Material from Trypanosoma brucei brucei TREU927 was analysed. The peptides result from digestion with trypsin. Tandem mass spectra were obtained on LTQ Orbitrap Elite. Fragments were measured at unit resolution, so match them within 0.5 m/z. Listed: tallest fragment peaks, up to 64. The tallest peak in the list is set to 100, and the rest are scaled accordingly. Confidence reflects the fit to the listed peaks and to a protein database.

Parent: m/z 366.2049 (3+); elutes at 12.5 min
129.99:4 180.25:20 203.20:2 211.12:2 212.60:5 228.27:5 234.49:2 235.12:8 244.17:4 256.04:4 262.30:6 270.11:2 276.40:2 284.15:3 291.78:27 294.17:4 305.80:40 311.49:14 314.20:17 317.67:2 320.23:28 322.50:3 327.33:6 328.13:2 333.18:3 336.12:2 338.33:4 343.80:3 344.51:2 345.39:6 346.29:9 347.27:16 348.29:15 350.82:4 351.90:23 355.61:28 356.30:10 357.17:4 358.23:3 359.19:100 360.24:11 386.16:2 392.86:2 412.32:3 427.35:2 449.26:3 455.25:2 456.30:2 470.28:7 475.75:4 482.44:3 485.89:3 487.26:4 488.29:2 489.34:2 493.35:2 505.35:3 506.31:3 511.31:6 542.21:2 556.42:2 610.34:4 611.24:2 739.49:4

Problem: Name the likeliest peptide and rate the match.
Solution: ARVPWQPSR
Confidence: secure

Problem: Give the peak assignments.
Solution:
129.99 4 ?
180.25 20 y3²⁺
203.20 2 ?
211.12 2 ?
212.60 5 ?
228.27 5 b2
234.49 2 ?
235.12 8 ?
244.17 4 ?
256.04 4 ?
262.30 6 y2
270.11 2 ?
276.40 2 ?
284.15 3 ?
291.78 27 ?
294.17 4 ?
305.80 40 b5²⁺
311.49 14 ?
314.20 17 ?
317.67 2 ?
320.23 28 ?
322.50 3 ?
327.33 6 b3
328.13 2 ?
333.18 3 ?
336.12 2 ?
338.33 4 ?
343.80 3 ?
344.51 2 ?
345.39 6 ?
346.29 9 ?
347.27 16 ?
348.29 15 ?
350.82 4 ?
351.90 23 ?
355.61 28 ?
356.30 10 ?
357.17 4 ?
358.23 3 ?
359.19 100 y3
360.24 11 y3 M+1
386.16 2 ?
392.86 2 ?
412.32 3 ?
427.35 2 ?
449.26 3 ?
455.25 2 ?
456.30 2 ?
470.28 7 ?
475.75 4 ?
482.44 3 ?
485.89 3 ?
487.26 4 y4
488.29 2 y4 M+1
489.34 2 ?
493.35 2 ?
505.35 3 ?
506.31 3 ?
511.31 6 ?
542.21 2 ?
556.42 2 ?
610.34 4 b5
611.24 2 ?
739.49 4 ?

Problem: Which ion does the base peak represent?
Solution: Peak m/z 359.19 -> y3: the last 3 residues (PSR), charge 1+.

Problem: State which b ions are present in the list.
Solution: b2, b3 and b5.